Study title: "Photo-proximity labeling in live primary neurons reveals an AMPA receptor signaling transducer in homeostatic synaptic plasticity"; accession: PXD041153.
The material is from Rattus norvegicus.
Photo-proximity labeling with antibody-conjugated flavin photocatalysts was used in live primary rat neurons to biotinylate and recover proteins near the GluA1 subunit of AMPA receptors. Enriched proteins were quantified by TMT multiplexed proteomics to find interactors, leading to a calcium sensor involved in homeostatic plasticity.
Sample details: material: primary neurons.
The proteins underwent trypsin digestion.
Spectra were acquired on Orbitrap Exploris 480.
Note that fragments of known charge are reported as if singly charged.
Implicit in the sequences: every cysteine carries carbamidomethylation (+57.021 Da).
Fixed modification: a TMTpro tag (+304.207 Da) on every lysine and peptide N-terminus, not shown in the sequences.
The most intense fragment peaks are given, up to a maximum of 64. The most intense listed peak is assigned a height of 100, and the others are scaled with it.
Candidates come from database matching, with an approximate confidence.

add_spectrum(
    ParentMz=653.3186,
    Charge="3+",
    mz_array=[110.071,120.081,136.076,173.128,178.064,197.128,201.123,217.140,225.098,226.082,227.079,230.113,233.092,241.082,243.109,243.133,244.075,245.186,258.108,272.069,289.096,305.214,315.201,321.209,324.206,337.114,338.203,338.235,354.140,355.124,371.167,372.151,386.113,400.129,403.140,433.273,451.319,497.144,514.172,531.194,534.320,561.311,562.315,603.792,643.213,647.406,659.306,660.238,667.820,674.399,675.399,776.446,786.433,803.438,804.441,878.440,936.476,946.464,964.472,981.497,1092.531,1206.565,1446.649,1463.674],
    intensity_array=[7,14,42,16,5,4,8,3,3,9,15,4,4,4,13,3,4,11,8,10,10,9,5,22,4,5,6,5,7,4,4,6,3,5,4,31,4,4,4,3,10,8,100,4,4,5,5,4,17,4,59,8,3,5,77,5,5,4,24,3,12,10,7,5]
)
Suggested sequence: QEIECQNQEYSLL (almost certain)
Monoisotopic mass: 1956.9423 Da
Error: -4.3 ppm
Matched intensity: 71%
Cleavages seen: 9 of 12
Protein's organism: Homo sapiens
Precursor neutral mass: 1956.934 Da
Specificity: one end was not made by the enzyme
Fragment matches: {"y2": 245.186, "b1": 433.273, "b2": 562.315, "b3": 675.399, "b4": 804.441, "b5": 964.472, "b6": 1092.531, "b7": 1206.565, "b9": 1463.674, "b4-H2O": 786.433, "b5-H2O": 946.464, "b9-NH3": 1446.649, "a2": 534.320, "a3": 647.406, "a4": 776.446, "a5": 936.476, "internal SL-CO": 173.128, "internal SL": 201.123, "internal QE-CO": 230.113, "internal QN": 243.109, "internal EI": 243.133, "internal QE": 258.108, "internal CQ": 289.096, "internal NQE-H2O": 354.140, "internal QNQ": 371.167, "internal NQE": 372.151, "internal CQN": 403.140, "internal CQNQ": 531.194, "imm Y": 136.076, "tag ion": 305.214}